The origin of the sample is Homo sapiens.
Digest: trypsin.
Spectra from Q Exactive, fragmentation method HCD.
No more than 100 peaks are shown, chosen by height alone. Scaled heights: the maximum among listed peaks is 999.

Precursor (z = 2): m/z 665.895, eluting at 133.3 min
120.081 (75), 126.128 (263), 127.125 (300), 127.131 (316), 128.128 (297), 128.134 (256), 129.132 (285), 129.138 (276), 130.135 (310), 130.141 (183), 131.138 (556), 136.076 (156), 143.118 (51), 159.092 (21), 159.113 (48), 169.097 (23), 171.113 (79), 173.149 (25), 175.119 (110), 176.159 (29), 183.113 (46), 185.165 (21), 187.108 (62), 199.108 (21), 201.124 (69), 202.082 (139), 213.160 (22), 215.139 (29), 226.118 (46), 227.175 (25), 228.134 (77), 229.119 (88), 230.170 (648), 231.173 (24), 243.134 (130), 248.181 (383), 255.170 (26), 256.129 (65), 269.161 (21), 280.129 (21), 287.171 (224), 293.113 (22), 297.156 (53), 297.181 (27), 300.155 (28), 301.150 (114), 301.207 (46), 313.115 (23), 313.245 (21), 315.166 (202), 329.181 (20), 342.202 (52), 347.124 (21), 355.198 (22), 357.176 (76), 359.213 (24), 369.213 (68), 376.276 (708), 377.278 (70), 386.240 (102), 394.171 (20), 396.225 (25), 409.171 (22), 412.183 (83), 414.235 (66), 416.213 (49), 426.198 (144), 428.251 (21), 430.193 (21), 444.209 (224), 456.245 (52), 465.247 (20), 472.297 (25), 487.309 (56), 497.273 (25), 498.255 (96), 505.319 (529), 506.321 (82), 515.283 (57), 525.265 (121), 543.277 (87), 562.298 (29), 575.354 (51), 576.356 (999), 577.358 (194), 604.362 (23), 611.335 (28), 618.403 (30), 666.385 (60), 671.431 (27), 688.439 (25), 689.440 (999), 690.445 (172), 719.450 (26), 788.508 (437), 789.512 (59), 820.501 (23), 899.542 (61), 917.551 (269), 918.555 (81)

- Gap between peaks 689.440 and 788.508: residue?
  It works out to 99.068, which fits valine (V) (residue mass 99.068).

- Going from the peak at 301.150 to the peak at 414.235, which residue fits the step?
  Gap 113.085: leucine or isoleucine (L/I), residue mass 113.084.

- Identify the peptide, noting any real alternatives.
  VSGGLEVLAEK(tmt)
How sure: 99%

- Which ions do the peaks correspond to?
  y1+ +K(tmt): 376.276
y2+ +E: 505.319
y3+ +A: 576.356
y4+ +L: 689.440
y5+ +V: 788.508
y6+ +E: 917.551
b2+ +VS: 187.108
b4+ +GG: 301.150
b5+ +L: 414.235
b6+ +E: 543.277
y2-H2O+: 487.309
y4-H2O+: 671.431
y5-NH3++: 386.240
y6-H2O+: 899.542
b2-H2O+: 169.097
b3-H2O+: 226.118
b5-H2O+: 396.225
b6-H2O+: 525.265
a2+: 159.113
a6+: 515.283
int. GL-CO: 143.118
int. GL: 171.113
int. VL-CO: 185.165
int. EV-CO: 201.124
int. SGG: 202.082
int. VL: 213.160
int. LE-CO: 215.139
int. GGL: 228.134
int. EV: 229.119
int. LE: 243.134
int. GLE: 300.155
int. SGGL: 315.166
int. LEV: 342.202
int. GGLE: 357.176
tag ion: 230.170
tag reporter: 126.128
tag reporter: 127.125
tag reporter: 127.131
tag reporter: 128.128
tag reporter: 128.134
tag reporter: 129.132
tag reporter: 129.138
tag reporter: 130.135
tag reporter: 130.141
tag reporter: 131.138
tag ion iso1: 231.173
y1+ iso1: 377.278
y2+ iso1: 506.321
y3+ iso1: 577.358
y4+ iso1: 690.445
y5+ iso1: 789.512
y6+ iso1: 918.555

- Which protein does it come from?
  Acidic leucine-rich nuclear phosphoprotein 32 family member A (ANP32A, P39687), residues 76 to 86; number of other genes with the same peptide: 1.

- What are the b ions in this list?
  b2, b4, b5 and b6.